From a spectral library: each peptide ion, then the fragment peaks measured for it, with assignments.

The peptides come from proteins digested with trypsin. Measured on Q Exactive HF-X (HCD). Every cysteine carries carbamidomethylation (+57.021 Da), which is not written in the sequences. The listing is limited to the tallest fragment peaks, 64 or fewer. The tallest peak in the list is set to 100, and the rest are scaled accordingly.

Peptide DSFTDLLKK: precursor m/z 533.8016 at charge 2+
104.055 7
110.073 6
120.083 100 imm F
129.104 36 y1-H2O
130.052 8
130.088 12 y1-NH3
136.078 20
147.115 26 y1
157.063 5
157.136 17
159.094 4
171.152 7
175.074 43 a2
175.122 9
185.131 4
185.168 16
187.074 4
199.183 6 internal LL-CO
201.126 4 internal DL-CO
202.086 4
203.069 24 b2
203.124 9
207.116 22 internal SF-CO
213.163 5
221.132 5 internal FT-CO
227.179 4 internal LL
229.122 4 internal DL
235.111 13 internal SF
242.190 7 internal LK
249.126 5 internal FT
257.201 4 y2-H2O
258.148 5
275.178 4
275.212 19 y2
300.936 9
304.134 6
330.170 11 internal TDL
332.129 16 b3-H2O
350.140 4 b3
364.156 4 internal FTD
388.300 8 y3
423.766 5 y7-H2O^2
430.199 5
432.770 25 y7^2
443.258 5 internal TDLL
467.280 6 y8-H2O^2
476.287 16 y8^2
501.382 12 y4
524.795 11 precursor-H2O^2
525.290 11 precursor-NH3^2
551.817 4
604.302 4
616.411 22 y5
685.880 12
694.385 11
699.440 4
699.910 11
700.409 17
717.460 62 y6
718.337 6
735.419 5
749.944 5
831.432 5
864.530 30 y7
P(correct): 0.99

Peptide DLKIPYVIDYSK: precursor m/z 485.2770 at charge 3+
120.083 3
128.109 2
129.104 11 y1-H2O
130.088 2 y1-NH3
136.078 22 imm Y
143.120 2
147.115 7 y1
171.115 2
173.131 100
185.168 3
199.183 1
201.126 35 a2
213.163 2
216.137 2 y2-H2O
229.122 4 b2
233.132 2
234.149 10 y2
251.106 3
261.127 2
278.157 6
279.103 1
300.160 5
300.918 1
313.167 2 y5^2
314.212 2
328.192 2 internal VID
339.208 1 b3-H2O
345.701 2
346.203 3
351.718 2
357.219 3 b3
360.196 1 internal PYV
379.203 1 y3-H2O
385.248 1
391.243 2
392.187 2 internal IDY
397.214 12 y3
413.246 2
428.292 2
431.201 1
452.292 4 b4-H2O
454.272 2
468.298 2
470.304 13 b4
502.311 2 internal KIPY
512.243 17 y4
520.288 1
545.291 1
567.358 8 b5
577.310 14
578.312 15
588.353 2
607.319 1 y5-H2O
617.338 4
625.328 22 y5
670.418 1
690.395 37
691.398 63
702.429 2 a6
716.406 2
724.399 7 y6
730.424 12 b6
801.492 1
829.491 3 b7
P(correct): 0.99